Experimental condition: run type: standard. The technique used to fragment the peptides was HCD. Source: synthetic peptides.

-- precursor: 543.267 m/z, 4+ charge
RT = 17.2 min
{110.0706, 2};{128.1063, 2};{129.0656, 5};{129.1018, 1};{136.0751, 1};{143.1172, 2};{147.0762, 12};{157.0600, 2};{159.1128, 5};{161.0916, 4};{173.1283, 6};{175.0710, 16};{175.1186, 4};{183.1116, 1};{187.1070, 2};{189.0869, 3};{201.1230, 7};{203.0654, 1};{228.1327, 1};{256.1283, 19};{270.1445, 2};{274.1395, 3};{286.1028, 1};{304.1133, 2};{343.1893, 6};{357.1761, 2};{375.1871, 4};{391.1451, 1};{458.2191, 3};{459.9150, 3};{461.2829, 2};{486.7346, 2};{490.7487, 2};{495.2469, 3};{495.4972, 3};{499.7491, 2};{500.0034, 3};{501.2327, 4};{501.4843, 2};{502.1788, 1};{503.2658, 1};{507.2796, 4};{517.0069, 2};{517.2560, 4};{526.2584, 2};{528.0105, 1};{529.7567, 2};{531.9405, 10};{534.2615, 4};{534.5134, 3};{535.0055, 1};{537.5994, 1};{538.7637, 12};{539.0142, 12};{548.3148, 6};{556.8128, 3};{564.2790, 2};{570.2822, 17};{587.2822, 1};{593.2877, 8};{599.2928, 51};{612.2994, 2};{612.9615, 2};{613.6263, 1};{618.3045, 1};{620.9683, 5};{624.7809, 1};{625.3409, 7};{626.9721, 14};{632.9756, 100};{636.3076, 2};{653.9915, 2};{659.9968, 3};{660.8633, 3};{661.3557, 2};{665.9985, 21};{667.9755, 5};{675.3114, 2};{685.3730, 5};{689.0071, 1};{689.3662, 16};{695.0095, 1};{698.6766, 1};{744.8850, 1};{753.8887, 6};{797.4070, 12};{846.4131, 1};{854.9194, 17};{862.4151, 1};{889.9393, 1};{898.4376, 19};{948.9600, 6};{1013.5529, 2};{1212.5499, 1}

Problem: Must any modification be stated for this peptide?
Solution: No, none.

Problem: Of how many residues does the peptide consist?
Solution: 21 amino acid residues.

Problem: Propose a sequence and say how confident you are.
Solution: SSVTSDSEGAHVNTLHSGTKR (0.99)

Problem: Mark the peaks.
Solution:
Imm-H 110.0706
internal GA 129.0656
a2 147.0762
b2-H2O 157.0600
internal SV-CO 159.1128
internal TS-CO 161.0916
internal VT-CO 173.1283
b2 175.0710
y1 175.1186
internal VT-H2O 183.1116
internal SV 187.1070
internal TS 189.0869
internal VT 201.1230
internal SD 203.0654
b3-H2O 256.1283
b3 274.1395
internal TSD-H2O 286.1028
internal TSD 304.1133
y6++ 343.1893
b4-H2O 357.1761
b4 375.1871
internal TSDS 391.1451
y13+++ 459.9150
y4 461.2829
y19++++ 499.7491
y19++++ isotope 500.0034
y9++ 507.2796
y15+++ 531.9405
prec-H2O++++ 538.7637
prec-NH3++++ 539.0142
y5 548.3148
y10++ 556.8128
y16+++ 570.2822
y17+++ 599.2928
y11++ 625.3409
y18+++ 632.9756
y12++ 660.8633
y19+++ 665.9985
y6 685.3730
y13++ 689.3662
y20+++ 695.0095
y14-H2O++ 744.8850
y14++ 753.8887
y15++ 797.4070
y16-NH3++ 846.4131
y16++ 854.9194
y17++ 898.4376
y18++ 948.9600
y9 1013.5529